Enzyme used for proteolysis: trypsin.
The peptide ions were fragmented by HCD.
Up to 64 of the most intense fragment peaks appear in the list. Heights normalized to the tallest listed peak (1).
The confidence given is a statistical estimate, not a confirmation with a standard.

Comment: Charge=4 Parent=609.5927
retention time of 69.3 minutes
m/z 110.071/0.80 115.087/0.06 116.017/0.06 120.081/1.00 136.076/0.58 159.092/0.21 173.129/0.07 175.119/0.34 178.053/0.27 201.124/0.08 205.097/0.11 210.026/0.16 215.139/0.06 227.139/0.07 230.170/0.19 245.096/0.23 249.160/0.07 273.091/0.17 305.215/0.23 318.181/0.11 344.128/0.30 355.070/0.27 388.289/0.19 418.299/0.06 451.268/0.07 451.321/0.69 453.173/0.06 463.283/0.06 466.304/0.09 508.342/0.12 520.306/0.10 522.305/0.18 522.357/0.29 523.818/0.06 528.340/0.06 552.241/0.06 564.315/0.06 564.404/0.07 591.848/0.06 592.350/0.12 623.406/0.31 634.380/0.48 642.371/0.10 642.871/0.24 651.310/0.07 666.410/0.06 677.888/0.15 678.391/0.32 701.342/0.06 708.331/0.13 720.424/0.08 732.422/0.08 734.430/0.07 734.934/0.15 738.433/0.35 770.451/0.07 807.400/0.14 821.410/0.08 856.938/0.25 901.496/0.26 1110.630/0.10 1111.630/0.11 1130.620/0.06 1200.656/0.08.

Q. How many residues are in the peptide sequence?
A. 17 residues in total.

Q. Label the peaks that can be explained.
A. 451.321 (y1 +K[+304.2071]), 508.342 (y2 +G), 528.340 (y4²⁺ +K[+304.2071]D), 634.380 (y6²⁺ +PD), 453.173 (b4), 552.241 (b5 +V), 651.310 (b6 +V), 708.331 (b7 +G), 807.400 (b8 +V), 110.071 (immonium H), 120.081 (immonium F), 305.215 (intact tag)

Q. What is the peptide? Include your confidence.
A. EGHEVVGVFTIPDK[+304.2071]DGK[+304.2071] 99%

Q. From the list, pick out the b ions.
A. b4, b5, b6, b7 and b8.

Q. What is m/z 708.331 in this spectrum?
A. Peak at m/z 708.331, assigned b7: the first 7 residues (EGHEVVG), charge 1+.

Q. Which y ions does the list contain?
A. y1, y2, y4 and y6.